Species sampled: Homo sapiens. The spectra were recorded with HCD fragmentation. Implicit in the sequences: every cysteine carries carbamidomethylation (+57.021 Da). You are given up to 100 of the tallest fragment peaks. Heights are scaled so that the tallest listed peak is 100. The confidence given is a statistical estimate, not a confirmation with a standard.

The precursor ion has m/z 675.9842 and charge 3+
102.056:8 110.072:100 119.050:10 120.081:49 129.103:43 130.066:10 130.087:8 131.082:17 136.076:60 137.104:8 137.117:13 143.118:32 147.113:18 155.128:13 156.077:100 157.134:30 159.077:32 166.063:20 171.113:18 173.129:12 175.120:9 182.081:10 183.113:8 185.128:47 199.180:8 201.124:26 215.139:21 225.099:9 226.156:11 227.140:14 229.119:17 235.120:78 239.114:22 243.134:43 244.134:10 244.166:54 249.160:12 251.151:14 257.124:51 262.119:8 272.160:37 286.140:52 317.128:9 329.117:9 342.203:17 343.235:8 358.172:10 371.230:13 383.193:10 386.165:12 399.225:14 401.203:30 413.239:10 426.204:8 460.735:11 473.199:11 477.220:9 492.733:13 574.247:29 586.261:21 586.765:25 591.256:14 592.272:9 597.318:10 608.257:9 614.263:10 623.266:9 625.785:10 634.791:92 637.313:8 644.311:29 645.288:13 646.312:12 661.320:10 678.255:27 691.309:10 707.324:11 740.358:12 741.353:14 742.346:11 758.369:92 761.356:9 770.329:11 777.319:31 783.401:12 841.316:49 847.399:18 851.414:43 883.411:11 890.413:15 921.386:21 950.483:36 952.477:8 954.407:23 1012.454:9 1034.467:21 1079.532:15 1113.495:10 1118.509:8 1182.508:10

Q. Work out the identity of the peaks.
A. [(156.077, "y1 +H"), (257.124, "y2 +T"), (386.165, "y3 +E"), (646.312, "y5 +FI"), (761.356, "y6 +D"), (921.386, "y7 +C"), (1034.467, "y8 +L"), (586.261, "y9^2 +H"), (634.791, "y10^2 +P"), (185.128, "b2 +LA"), (401.203, "b4 +TD"), (758.369, "b7 +KND"), (239.114, "y2-18"), (625.785, "y10-18^2"), (383.193, "b4-18"), (740.358, "b7-18"), (741.353, "b7-17"), (157.134, "a2"), (358.172, "int(DKN)"), (473.199, "int(DKND)"), (770.329, "int(PHLCDF)"), (102.056, "immonium E"), (110.072, "immonium H"), (120.081, "immonium F"), (586.765, "y9^2 isotope")]

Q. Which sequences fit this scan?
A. {"LATDKNDPHLCDFIETH": "near certain"}

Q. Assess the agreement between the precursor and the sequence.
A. The calculated m/z equals 675.9827; accordingly, the error equals +2.3 ppm.

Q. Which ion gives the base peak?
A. The ion immonium H gives the peak at m/z 110.072; it corresponds to the immonium ion of histidine.